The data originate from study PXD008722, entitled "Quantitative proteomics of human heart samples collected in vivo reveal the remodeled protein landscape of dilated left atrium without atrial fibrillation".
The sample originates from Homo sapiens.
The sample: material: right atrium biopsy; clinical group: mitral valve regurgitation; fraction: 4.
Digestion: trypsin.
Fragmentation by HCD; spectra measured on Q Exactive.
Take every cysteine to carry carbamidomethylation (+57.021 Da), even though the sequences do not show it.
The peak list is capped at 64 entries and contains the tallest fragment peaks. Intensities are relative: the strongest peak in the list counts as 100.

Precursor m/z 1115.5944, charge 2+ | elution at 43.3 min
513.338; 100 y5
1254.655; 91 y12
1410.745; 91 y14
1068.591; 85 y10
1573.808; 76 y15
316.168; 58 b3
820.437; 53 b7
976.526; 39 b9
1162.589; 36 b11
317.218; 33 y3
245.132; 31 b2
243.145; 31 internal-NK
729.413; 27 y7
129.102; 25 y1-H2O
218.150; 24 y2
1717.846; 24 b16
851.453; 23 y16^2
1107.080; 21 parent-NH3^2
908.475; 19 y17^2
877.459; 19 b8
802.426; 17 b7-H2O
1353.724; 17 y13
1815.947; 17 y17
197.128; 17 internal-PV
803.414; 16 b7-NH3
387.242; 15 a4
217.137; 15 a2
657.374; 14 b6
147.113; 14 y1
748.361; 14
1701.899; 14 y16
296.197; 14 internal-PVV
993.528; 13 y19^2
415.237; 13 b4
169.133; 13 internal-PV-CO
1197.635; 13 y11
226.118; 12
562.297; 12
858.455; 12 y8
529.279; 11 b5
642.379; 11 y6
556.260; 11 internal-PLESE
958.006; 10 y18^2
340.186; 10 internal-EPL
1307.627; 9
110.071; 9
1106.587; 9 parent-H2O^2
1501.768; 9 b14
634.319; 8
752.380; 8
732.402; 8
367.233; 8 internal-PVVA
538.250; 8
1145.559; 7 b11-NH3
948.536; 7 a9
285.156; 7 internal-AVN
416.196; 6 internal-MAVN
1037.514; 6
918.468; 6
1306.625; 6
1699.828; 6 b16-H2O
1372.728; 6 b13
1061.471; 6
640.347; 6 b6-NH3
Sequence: IMAVNKYGVGEPLESEPVVAK (99%)
PTMs: none | Formula: C100H164N24O31S | Monoisotopic mass: 2229.1715 Da | Mass error: +1.2 ppm | Intensity explained: 92% | Bond coverage: 17 of 20 | Protein's organism: Homo sapiens | Precursor neutral mass: 2229.174 Da